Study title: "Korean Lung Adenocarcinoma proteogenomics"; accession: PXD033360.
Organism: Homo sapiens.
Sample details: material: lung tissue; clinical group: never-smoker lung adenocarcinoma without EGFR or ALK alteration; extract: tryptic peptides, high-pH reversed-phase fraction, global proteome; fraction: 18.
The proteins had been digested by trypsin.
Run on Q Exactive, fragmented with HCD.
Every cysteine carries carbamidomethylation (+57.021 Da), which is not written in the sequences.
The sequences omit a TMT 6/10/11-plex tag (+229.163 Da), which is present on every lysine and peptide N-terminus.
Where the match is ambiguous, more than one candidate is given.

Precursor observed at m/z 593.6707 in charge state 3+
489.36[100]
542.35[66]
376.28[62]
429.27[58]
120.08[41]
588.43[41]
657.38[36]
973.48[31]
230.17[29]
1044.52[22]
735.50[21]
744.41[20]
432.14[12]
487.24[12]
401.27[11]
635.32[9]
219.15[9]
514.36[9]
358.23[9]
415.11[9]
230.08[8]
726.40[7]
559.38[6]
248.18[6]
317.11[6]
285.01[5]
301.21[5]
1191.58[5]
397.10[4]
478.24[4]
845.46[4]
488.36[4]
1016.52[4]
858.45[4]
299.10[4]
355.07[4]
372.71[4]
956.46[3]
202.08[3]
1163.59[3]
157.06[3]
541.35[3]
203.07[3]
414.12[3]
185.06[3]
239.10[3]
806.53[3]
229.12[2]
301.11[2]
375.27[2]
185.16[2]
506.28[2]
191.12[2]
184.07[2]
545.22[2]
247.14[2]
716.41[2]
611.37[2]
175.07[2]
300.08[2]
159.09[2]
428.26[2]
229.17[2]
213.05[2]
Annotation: [(376.28, "y1 +K"), (489.36, "y2 +L"), (588.43, "y3 +V"), (735.50, "y4 +F"), (806.53, "y5 +A"), (301.21, "b1 +A"), (358.23, "b2 +G"), (429.27, "b3 +A"), (542.35, "b4 +L"), (657.38, "b5 +N[+0.9840]"), (744.41, "b6 +S"), (858.45, "b7 +N"), (973.48, "b8 +D"), (1044.52, "b9 +A"), (1191.58, "b10 +F"), (726.40, "b6-H2O"), (956.46, "b8-NH3"), (401.27, "a3"), (514.36, "a4"), (716.41, "a6"), (1016.52, "a9"), (1163.59, "a10"), (175.07, "internal-N[+0.9840]S-CO"), (184.07, "internal-SN-H2O"), (185.06, "internal-N[+0.9840]S-H2O"), (202.08, "internal-SN"), (203.07, "internal-N[+0.9840]S"), (219.15, "internal-FV-CO"), (229.12, "internal-LN[+0.9840]"), (230.08, "internal-ND"), (247.14, "internal-FV"), (299.10, "internal-N[+0.9840]SN-H2O"), (301.11, "internal-NDA"), (317.11, "internal-N[+0.9840]SN"), (432.14, "internal-N[+0.9840]SND"), (120.08, "immonium F"), (230.17, "whole tag")]
Candidate: AGALN[+0.9840]SNDAFVLK, probability 0.99
Modifications: deamidation on N5
Calculated mass: 1777.9980 Da
Share of listed intensity explained: 86%
Bonds covered: 12 of 12
Order not fixed by the main ion series: none